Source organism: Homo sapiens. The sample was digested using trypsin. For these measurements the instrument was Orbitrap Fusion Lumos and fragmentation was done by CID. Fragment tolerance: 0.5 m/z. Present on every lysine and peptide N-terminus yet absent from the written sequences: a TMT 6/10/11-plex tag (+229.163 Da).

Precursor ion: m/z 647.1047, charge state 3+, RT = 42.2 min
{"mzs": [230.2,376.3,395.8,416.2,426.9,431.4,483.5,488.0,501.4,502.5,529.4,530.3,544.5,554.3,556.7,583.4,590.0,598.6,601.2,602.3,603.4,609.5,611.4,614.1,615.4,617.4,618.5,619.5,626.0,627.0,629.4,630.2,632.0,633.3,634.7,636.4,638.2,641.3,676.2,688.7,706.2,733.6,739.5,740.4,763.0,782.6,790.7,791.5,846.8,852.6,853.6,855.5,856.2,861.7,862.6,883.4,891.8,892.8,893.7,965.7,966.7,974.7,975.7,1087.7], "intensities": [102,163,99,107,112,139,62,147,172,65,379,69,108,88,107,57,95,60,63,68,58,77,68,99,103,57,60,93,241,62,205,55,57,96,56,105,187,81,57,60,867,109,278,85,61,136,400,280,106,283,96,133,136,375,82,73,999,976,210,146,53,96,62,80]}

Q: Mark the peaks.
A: y1 at 376.3; y3^2 at 395.8; b2 at 416.2; b6^2 at 426.9; y4^2 at 431.4; b7^2 at 483.5; y5^2 at 488.0; a3 at 501.4; b3 at 529.4; b3+i at 530.3; y6^2 at 544.5; y7^2 at 601.2; precursor-H2O^3 at 641.3; y9^2 at 706.2; y2 at 733.6; b5 at 739.5; b5+i at 740.4; b11^2 at 782.6; y3 at 790.7; b6 at 852.6; b6+i at 853.6; y4 at 861.7; y4+i at 862.6; b7 at 965.7; b7+i at 966.7; y5 at 974.7; y5+i at 975.7; y6 at 1087.7

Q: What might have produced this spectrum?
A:
1. EGIPLIILAGKK (very strong)

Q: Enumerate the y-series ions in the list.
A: y1, y2, y3, y4, y5, y6, y7 and y9.